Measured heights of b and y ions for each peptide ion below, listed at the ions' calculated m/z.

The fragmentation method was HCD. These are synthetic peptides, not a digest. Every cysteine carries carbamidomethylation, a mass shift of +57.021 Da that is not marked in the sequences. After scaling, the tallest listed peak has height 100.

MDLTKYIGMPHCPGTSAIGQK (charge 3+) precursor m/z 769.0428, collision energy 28
[
147.113:11 y(1)
247.075:17 b(2)
332.193:11 y(3)
360.159:11 b(3)
461.206:17 b(4)
509.753:11 y(10)++
626.809:39 y(12)++
644.315:28 b(11)++
720.840:22 y(14)++
724.330:44 b(12)++
752.365:11 b(6)
777.382:17 y(15)++
858.468:100 y(9)
858.913:44 y(16)++
865.449:11 b(7)
922.470:11 b(8)
922.961:22 y(17)++
930.926:11 b(17)++
973.485:22 y(18)++
1018.499:28 y(10)
1053.511:22 b(9)
1252.610:6 y(12)
]

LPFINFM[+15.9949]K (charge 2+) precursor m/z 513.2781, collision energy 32
[
147.113:4 y(1)
211.144:11 b(2)
294.148:5 y(2)
358.213:8 b(3)
408.210:1 y(6)++
441.217:6 y(3)
456.736:100 y(7)++
555.260:17 y(4)
585.340:1 b(5)
668.344:28 y(5)
732.408:1 b(6)
815.412:35 y(6)
912.465:16 y(7)
]

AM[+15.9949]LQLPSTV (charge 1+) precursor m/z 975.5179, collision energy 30
[
219.080:66 b(2)
219.134:8 y(2)
332.164:69 b(3)
403.219:73 y(4)
460.222:100 b(4)
516.303:31 y(5)
573.307:62 b(5)
]

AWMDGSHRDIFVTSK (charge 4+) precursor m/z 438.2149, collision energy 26
[
147.113:10 y(1)
234.145:9 y(2)
258.124:26 b(2)
335.193:15 y(3)
416.223:10 y(11)+++
434.261:9 y(4)
454.565:9 y(12)+++
483.274:4 y(8)++
498.245:68 y(13)+++
528.719:1 b(9)++
551.804:7 y(9)++
560.272:12 y(14)+++
581.329:7 y(5)
585.261:5 b(10)++
595.320:5 y(10)++
623.831:47 y(11)++
658.796:3 b(11)++
681.344:100 y(12)++
694.413:1 y(6)
746.864:23 y(13)++
]

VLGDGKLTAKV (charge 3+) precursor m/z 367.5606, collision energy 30
[
118.086:29 y(1)
213.160:32 b(2)
246.181:61 y(2)
270.181:3 b(3)
317.218:23 y(3)
330.226:6 y(6)++
358.737:44 y(7)++
416.250:16 y(8)++
418.266:37 y(4)
444.761:100 y(9)++
492.298:6 b(10)++
501.303:52 y(10)++
531.350:48 y(5)
659.445:7 y(6)
716.466:24 y(7)
831.493:13 y(8)
888.515:34 y(9)
]

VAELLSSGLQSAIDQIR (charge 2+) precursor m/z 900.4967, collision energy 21
[
171.113:4 b(2)
175.119:21 y(1)
288.203:10 y(2)
300.155:15 b(3)
413.239:30 b(4)
416.262:11 y(3)
526.324:38 b(5)
531.289:41 y(4)
613.356:14 b(6)
644.373:21 y(5)
694.381:9 y(13)++
700.388:9 b(7)
715.410:19 y(6)
750.923:15 y(14)++
757.409:11 b(8)
802.442:52 y(7)
815.444:15 y(15)++
870.493:19 b(9)
930.500:47 y(8)
998.552:21 b(10)
1043.584:17 y(9)
1085.584:10 b(11)
1100.606:51 y(10)
1156.621:8 b(12)
1187.638:47 y(11)
1269.705:17 b(13)
1274.670:100 y(12)
1384.732:6 b(14)
1387.754:30 y(13)
1500.838:3 y(14)
1512.790:6 b(15)
1625.875:13 b(16)
]

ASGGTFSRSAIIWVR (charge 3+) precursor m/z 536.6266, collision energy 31
[
159.076:15 b(2)
175.119:5 y(1)
274.187:2 y(2)
287.179:1 y(4)++
460.267:9 y(3)
544.322:5 y(9)++
573.351:9 y(4)
617.856:14 y(10)++
668.380:9 y(11)++
686.435:4 y(5)
696.891:18 y(12)++
725.402:100 y(13)++
768.918:38 y(14)++
844.504:2 y(7)
851.401:1 b(9)
922.438:2 b(10)
1035.522:1 b(11)
]

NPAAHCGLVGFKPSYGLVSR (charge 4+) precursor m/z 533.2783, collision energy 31
[
175.119:9 y(1)
181.113:2 y(3)++
212.103:9 b(2)
237.655:2 y(4)++
262.151:17 y(2)
283.140:2 b(3)
361.219:36 y(3)
411.190:6 b(8)++
437.247:3 y(12)+++
439.740:26 y(8)++
474.303:9 y(4)
491.236:2 b(5)
503.788:17 y(9)++
531.325:31 y(5)
547.292:5 y(15)+++
577.322:7 y(10)++
592.979:11 y(16)+++
605.833:85 y(11)++
616.658:11 y(17)+++
640.337:20 y(18)+++
655.367:64 y(12)++
672.688:18 y(19)+++
694.388:14 y(6)
708.288:7 b(7)
711.909:8 y(13)++
740.420:15 y(14)++
781.420:15 y(7)
820.435:13 y(15)++
821.372:10 b(8)
828.901:2 b(16)++
878.473:100 y(8)
920.441:3 b(9)
924.483:2 y(17)++
978.493:1 b(19)++
1006.568:5 y(9)
1210.658:2 y(11)
]

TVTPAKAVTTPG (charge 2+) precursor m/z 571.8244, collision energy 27
[
173.092:100 y(2)
201.123:28 b(2)
274.140:7 y(3)
302.171:15 b(3)
421.243:6 y(9)++
471.766:10 y(10)++
669.393:30 b(7)
768.461:3 b(8)
841.478:22 y(9)
869.509:3 b(9)
942.525:14 y(10)
970.557:17 b(10)
]

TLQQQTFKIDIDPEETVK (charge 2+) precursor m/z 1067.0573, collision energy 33
[
147.113:12 y(1)
215.139:9 b(2)
246.181:11 y(2)
343.198:11 b(3)
347.229:18 y(3)
471.256:3 b(4)
476.271:13 y(4)
599.315:7 b(5)
605.314:3 y(5)
700.362:4 b(6)
702.367:100 y(6)
817.394:11 y(7)
829.425:3 b(14)++
847.431:3 b(7)
930.478:7 y(8)
959.991:3 y(16)++
1045.505:19 y(9)
1088.610:9 b(9)
1158.589:14 y(10)
1203.637:8 b(10)
1286.684:8 y(11)
1431.748:19 b(12)
1433.752:8 y(12)
1534.800:3 y(13)
]

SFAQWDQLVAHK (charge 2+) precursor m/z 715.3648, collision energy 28
[
147.113:18 y(1)
235.108:70 b(2)
284.172:22 y(2)
306.145:29 b(3)
355.209:40 y(3)
434.203:20 b(4)
454.277:19 y(4)
498.767:10 y(8)++
562.796:26 y(9)++
567.361:13 y(5)
598.315:70 y(10)++
620.283:12 b(5)
642.312:3 b(11)++
671.849:9 y(11)++
695.420:24 y(6)
735.310:2 b(6)
810.447:53 y(7)
976.452:10 b(8)
996.526:100 y(8)
1075.521:6 b(9)
1124.585:27 y(9)
1146.558:2 b(10)
1195.622:37 y(10)
1283.617:7 b(11)
]

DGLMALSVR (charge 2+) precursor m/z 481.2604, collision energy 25
[
173.056:6 b(2)
175.119:3 y(1)
274.187:4 y(2)
286.140:55 b(3)
338.694:7 y(6)++
361.219:20 y(3)
395.236:3 y(7)++
417.180:7 b(4)
474.303:36 y(4)
488.217:6 b(5)
545.341:85 y(5)
601.301:2 b(6)
676.381:100 y(6)
789.465:3 y(7)
]

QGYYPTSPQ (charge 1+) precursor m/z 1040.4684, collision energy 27
[
147.076:2 y(1)
186.087:2 b(2)
244.129:52 y(2)
331.161:20 y(3)
349.151:19 b(3)
432.209:1 y(4)
512.214:11 b(4)
529.262:100 y(5)
609.267:2 b(5)
692.325:25 y(6)
710.314:4 b(6)
797.346:17 b(7)
894.399:2 b(8)
]

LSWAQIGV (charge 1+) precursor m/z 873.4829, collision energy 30
[
175.108:30 y(2)
288.192:25 y(3)
387.203:66 b(3)
458.240:100 b(4)
586.298:92 b(5)
699.382:35 b(6)
]